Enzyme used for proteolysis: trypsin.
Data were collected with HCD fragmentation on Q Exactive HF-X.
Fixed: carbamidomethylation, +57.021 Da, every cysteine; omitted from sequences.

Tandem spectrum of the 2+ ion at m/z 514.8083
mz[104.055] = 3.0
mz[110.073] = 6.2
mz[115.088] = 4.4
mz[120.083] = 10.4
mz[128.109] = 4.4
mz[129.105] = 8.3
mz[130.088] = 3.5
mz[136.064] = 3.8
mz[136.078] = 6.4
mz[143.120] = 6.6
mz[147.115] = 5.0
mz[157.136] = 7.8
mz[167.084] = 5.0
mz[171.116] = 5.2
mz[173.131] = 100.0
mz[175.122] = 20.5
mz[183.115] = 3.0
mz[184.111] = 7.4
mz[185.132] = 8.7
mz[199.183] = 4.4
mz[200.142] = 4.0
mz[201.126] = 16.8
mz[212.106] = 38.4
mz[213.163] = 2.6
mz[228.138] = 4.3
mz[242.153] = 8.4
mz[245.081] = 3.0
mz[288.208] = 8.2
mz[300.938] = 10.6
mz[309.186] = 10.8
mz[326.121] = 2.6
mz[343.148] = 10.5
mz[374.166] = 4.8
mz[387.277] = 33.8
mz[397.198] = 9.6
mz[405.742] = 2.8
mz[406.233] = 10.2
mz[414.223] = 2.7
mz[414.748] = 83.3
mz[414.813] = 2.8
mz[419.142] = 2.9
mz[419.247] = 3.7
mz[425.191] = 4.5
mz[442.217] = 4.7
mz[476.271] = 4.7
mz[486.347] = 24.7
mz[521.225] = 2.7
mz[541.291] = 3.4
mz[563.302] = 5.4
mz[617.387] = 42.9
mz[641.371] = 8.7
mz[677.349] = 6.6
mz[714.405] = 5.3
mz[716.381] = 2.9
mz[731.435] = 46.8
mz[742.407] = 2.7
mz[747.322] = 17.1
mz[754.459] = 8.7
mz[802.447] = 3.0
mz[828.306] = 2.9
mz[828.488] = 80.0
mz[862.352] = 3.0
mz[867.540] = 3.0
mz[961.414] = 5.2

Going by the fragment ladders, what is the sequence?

Precursor m/z 514.8083, charge 2+, neutral mass 1027.602 Da.

From a start of water plus a proton (19.018), the y ions read from the C-terminal end:
y1 175.122: +156.104 = R
y2 288.208: +113.086 = L/I
y3 387.277: +99.069 = V
y4 486.347: +99.070 = V
y5 617.387: +131.040 = M
y6 731.435: +114.048 = N
y7 828.488: +97.053 = P
MH+ - last y ion: 200.12 = maybe L/I + S, or T + V; order not shown

Putting the steps together: [200.12]PNMVVLR. This is not a full sequence. I and L are not distinguished.

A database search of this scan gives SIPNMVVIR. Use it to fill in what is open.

SI accounts for the 200.12 gap (calc. 200.116).
The peptide's calculated mass is 1027.585 Da.

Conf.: 99%
Peaks accounted for:
104.06: M immonium
173.13: a2
175.12: y1
183.12: b2-H2O
184.11: internal PN-CO
201.13: b2
212.11: internal PN
213.16: internal VI
288.21: y2
343.15: internal PNM
387.28: y3
406.23: y7-NH3²⁺
414.75: y7²⁺
442.22: internal PNMV
486.35: y4
541.29: internal PNMVV
617.39: y5
714.41: y6-NH3
731.44: y6
828.49: y7